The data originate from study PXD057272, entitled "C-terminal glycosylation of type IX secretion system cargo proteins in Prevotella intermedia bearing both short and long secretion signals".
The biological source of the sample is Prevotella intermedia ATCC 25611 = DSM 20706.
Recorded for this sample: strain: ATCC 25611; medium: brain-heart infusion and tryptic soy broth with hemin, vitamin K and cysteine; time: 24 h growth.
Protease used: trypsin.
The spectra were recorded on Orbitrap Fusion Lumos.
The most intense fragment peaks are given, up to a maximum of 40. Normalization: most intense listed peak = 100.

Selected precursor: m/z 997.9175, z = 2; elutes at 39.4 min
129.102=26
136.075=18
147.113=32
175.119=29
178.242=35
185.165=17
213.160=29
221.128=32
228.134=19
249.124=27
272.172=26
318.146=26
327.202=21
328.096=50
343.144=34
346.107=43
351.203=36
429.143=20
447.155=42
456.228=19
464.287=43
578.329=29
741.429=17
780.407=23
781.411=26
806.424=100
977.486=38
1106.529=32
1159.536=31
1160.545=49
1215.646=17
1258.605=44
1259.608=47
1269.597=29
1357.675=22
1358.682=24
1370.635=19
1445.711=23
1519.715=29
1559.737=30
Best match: ESM(ox)TC(cam)TYEGNPMNIGFK, probability 0.99
Modified residues: oxidation on M3 and carbamidomethylation on C5
Elemental formula: C83H127N21O30S3
Theoretical neutral mass: 1993.8220 Da
Mass error: -0.8 ppm
Share of listed intensity explained: 43%
Backbone bonds with an ion: 9 of 16
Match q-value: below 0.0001
Protein: Beta sliding clamp (dnaN, A0A2D3N9J5)
Residues: 307-323
Neutral mass: 1993.820 Da
Order taken from the database: E1-C5, G9-N10, P11-M12, G15-F16
Peak assignments:
y1-H2O: 129.102
Y immonium: 136.075
y1: 147.113
internal-NPM: 343.144
b3-H2O: 346.107
y3: 351.203
b4-H2O: 447.155
internal-PMNI: 456.228
y4: 464.287
y5: 578.329
y7: 806.424
y9: 977.486
y10: 1106.529
y11: 1269.597
y12: 1370.635
Further peaks fit a co-eluting peptide: TFSVDSVVYSEEFKNSR/2 at m/z 997.48, with y1 175.119, b2 249.124, y9 1159.536, y10 1258.605, y11 1357.675, y13 1559.737